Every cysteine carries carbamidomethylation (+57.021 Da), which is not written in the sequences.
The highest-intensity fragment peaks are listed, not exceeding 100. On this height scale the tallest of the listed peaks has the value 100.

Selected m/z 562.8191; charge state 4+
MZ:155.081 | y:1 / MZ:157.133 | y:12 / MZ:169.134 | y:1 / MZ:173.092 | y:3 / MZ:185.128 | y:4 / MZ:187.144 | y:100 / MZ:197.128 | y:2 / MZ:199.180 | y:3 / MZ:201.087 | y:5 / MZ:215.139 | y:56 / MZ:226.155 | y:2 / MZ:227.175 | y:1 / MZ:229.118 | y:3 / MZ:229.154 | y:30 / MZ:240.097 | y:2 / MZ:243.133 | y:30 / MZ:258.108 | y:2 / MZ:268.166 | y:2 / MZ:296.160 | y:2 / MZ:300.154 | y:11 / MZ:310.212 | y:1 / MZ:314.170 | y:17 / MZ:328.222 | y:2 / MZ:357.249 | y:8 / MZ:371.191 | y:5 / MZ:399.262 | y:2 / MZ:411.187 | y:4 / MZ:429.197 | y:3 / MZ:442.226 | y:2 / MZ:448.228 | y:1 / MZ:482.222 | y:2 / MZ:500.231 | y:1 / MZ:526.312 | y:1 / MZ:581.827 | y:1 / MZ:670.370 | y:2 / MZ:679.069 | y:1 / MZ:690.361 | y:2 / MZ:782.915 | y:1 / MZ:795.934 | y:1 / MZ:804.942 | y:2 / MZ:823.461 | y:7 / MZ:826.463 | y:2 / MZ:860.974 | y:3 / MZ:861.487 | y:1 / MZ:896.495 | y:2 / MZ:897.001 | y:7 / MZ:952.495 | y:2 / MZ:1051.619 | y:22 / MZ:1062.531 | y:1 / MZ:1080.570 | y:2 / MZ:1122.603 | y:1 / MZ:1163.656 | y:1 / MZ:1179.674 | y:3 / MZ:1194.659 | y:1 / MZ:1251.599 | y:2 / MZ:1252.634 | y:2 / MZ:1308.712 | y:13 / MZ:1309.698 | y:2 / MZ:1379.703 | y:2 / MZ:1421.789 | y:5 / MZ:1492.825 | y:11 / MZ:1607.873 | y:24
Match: TLLEAIDAIEQPKRPTDKPL
Confidence: confident, 99%
Modifications: none | Molecular formula: C100H170N26O32 | Calculated monoisotopic mass: 2247.2474 Da | Error: -0.1 ppm | Intensity explained: 88% | Source protein: Elongation factor 1-alpha (TEF, Q09069) | Residues: 226-245 | Taxon: Sordaria macrospora | Measured neutral mass: 2247.247 Da | Order not fixed by the main ion series: T1-L2, P12-K13, P15-D17, P19-L20
Peak labels: {"229.15": "y_2", "357.25": "y_3", "670.37": "y_6", "826.46": "y_7", "1051.62": "y_9", "526.31": "y_9^2", "1179.67": "y_10", "1308.71": "y_11", "1421.79": "y_12", "1492.83": "y_13", "1607.87": "y_14", "860.97": "y_15^2", "896.50": "y_16^2", "215.14": "b_2", "328.22": "b_3", "581.83": "y_10-NH3^2", "795.93": "y_14-NH3^2", "952.50": "y_17-NH3^2", "197.13": "b_2-H2O", "310.21": "b_3-H2O", "187.14": "a_2", "157.13": "int AI-CO", "173.09": "int EA-CO", "185.13": "int AI", "199.18": "int LL-CO", "201.09": "int EA", "226.16": "int PK", "227.18": "int LL", "229.12": "int ID", "240.10": "int EQ-H2O", "243.13": "int LE", "258.11": "int EQ", "296.16": "int LEA-H2O", "300.15": "int AID", "314.17": "int LEA", "371.19": "int IEQ", "429.20": "int EAID", "442.23": "int AIEQ"}

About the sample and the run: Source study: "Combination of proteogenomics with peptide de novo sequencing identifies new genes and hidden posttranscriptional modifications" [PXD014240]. Taxonomy: Sordaria macrospora. The peptides result from digestion with trypsin.